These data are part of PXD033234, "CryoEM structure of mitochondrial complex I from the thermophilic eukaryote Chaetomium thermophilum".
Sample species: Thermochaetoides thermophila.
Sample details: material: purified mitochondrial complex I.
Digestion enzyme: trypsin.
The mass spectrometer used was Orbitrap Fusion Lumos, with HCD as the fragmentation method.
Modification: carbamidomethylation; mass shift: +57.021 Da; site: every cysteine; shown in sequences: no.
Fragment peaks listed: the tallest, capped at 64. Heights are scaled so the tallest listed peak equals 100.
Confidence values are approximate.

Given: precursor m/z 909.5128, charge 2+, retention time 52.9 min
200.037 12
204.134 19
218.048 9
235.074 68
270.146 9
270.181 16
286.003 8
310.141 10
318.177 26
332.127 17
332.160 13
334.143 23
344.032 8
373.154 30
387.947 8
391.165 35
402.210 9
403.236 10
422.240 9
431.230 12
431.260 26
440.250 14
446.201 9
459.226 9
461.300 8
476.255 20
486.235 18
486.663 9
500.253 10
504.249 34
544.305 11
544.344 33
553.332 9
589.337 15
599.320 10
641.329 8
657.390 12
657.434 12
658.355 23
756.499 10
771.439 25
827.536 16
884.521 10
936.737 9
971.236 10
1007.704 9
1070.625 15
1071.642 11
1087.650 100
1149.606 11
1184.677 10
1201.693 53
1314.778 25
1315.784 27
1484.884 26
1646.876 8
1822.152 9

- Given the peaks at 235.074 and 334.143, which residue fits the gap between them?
  The gap equals 99.069 and corresponds to valine (V), which has a residue mass of 99.068.

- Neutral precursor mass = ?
  Subtract 1.00728 from the m/z and multiply the result by 2: 1817.011 Da.

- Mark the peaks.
  1087.650 (y10), 235.074 (b2), 1201.693 (y11), 391.165 (b4), 504.249 (b5), 544.344 (y5), 373.154 (b4-H2O), 1315.784 (y12 M+1), 318.177 (y3), 431.260 (y4), 1484.884 (y14), 1314.778 (y12), 334.143 (b3), 476.255 (a5), 204.134 (y2), 486.235 (b5-H2O), 827.536 (y8), 270.181 (internal VGL), 1070.625 (y10-NH3), 440.250 (b5-CH4SO), 332.160 (internal PYA), 657.434 (y6), 431.230 (internal PYAV), 1184.677 (y11-NH3), 599.320 (b6-H2O), 756.499 (y7), 270.146 (b3-CH4SO), 446.201 (internal NPYA), 553.332 (b6-CH4SO)

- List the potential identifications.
  SM(+15.99)VGLLNPYAVLLLNGK
Estimated confidence: 0.99

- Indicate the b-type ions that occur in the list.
  b2, b3, b4 and b5.

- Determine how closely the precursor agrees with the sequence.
  The calculated m/z is 909.5133, so the error is -0.6 ppm.

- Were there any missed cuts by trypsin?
  There are none.